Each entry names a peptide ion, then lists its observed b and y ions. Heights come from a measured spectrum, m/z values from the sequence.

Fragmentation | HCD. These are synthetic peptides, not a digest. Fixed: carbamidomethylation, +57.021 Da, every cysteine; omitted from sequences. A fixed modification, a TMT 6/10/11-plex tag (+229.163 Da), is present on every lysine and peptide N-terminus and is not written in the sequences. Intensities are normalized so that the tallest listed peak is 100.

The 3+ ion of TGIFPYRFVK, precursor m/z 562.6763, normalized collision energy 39
238.176	1	y2²⁺
311.710	1	y3²⁺
331.218	25	b1
376.276	100	y1
388.239	29	b2
389.760	9	y4²⁺
471.292	2	y5²⁺
475.344	53	y2
501.323	99	b3
519.819	23	y6²⁺
532.808	50	b7²⁺
593.353	17	y7²⁺
606.342	6	b8²⁺
622.413	63	y3
648.392	94	b4
649.895	4	y8²⁺
655.877	8	b9²⁺
678.406	28	y9²⁺
745.445	2	b5
908.508	6	b6
1038.630	4	y6
1185.698	2	y7

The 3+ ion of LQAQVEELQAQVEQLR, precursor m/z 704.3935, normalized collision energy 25
175.119	18	y1
288.203	13	y2
343.254	5	b1
386.719	6	y6²⁺
416.262	17	y3
422.238	2	y7²⁺
471.313	9	b2
486.267	6	y8²⁺
542.350	12	b3
542.809	6	y9²⁺
545.304	56	y4
644.373	45	y5
670.409	93	b4
769.477	53	b5
772.431	63	y6
843.468	100	y7
898.520	38	b6
971.527	65	y8
1027.562	87	b7
1084.611	14	y9
1140.646	26	b8
1213.654	10	y10
1268.705	11	b9
1339.742	6	b10
1342.696	6	y11

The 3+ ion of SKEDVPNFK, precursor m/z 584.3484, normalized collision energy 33
337.734	1	b2²⁺
367.724	9	y4²⁺
376.276	5	y1
402.255	3	b3²⁺
459.768	100	b4²⁺
509.303	28	b5²⁺
523.344	6	y2
557.829	3	b6²⁺
614.851	5	b7²⁺
637.387	6	y3
688.385	2	b8²⁺
717.922	1	y8²⁺
734.440	23	y4
833.508	16	y5
918.530	5	b4
948.535	1	y6
1017.598	4	b5

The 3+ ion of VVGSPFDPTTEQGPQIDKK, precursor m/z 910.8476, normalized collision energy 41
329.239	100	b1
367.270	44	y2²⁺
376.276	35	y1
424.784	3	y3²⁺
428.307	49	b2
481.326	4	y4²⁺
485.328	51	b3
545.355	7	y5²⁺
572.361	100	b4
593.882	18	y6²⁺
622.392	20	y7²⁺
669.413	3	b5
686.422	6	y8²⁺
733.534	50	y2
750.943	1	y9²⁺
801.467	5	y10²⁺
816.482	18	b6
848.561	22	y3
851.991	1	y11²⁺
900.517	9	y12²⁺
931.509	96	b7
961.645	11	y4
1129.609	2	b9
1186.756	12	y6
1243.777	16	y7
1359.699	1	b11
1371.836	3	y8
1487.758	1	b12
1500.879	2	y9
1601.926	1	y10